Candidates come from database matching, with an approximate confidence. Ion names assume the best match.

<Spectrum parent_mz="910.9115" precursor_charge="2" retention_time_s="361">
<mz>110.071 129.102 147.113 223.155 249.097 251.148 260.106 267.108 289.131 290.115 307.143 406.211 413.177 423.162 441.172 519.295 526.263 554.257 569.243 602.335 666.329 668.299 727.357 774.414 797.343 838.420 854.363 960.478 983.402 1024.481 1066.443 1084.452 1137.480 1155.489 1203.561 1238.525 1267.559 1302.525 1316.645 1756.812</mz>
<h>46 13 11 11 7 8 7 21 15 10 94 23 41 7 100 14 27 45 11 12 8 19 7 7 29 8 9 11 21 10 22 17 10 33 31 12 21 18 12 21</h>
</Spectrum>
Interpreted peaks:
- y1 +K, 147.11
- y2 +C(cam), 307.14
- y3 +V, 406.21
- y4 +L, 519.30
- y5 +M(ox), 666.33
- y7 +TA, 838.42
- y9 +GE, 1024.48
- y11 +NE, 1267.56
- b4, 441.17
- b5 +I, 554.26
- b6 +N, 668.30
- b7 +E, 797.34
- b8 +G, 854.36
- b9 +E, 983.40
- b10 +T, 1084.45
- b11 +A, 1155.49
- b12 +M(ox), 1302.53
- y1-H2O, 129.10
- y2-H2O, 289.13
- y2-NH3, 290.12
- y5-CH4SO, 602.34
- y7-CH4SO, 774.41
- y9-CH4SO, 960.48
- y11-CH4SO, 1203.56
- y12-CH4SO, 1316.65
- b4-H2O, 423.16
- b10-H2O, 1066.44
- b11-H2O, 1137.48
- b11-H2O++, 569.24
- b12-CH4SO, 1238.53
- a4, 413.18
- a5, 526.26
- internal-HI-CO, 223.16
- internal-EH-H2O, 249.10
- internal-HI, 251.15
- internal-VC(cam), 260.11
- internal-EH, 267.11
- immonium H, 110.07
Possible peptides:
  SSEHINEGETAM(ox)LVC(cam)K - 0.99
Formula: C73H121N21O29S2 | Monoisotopic mass: 1819.8080 Da | Precursor mass error: +0.2 ppm | Share of listed intensity explained: 97% | Cleavages seen: 12 of 15 | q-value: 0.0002 | Neutral mass: 1819.808 Da | Stretches of unproven order: S1-H4

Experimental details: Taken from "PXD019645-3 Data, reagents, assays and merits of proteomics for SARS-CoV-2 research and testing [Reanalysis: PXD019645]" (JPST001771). Conditions of this sample: material: cells. Protein cleavage by trypsin. Acquisition instrument: Orbitrap Fusion Lumos.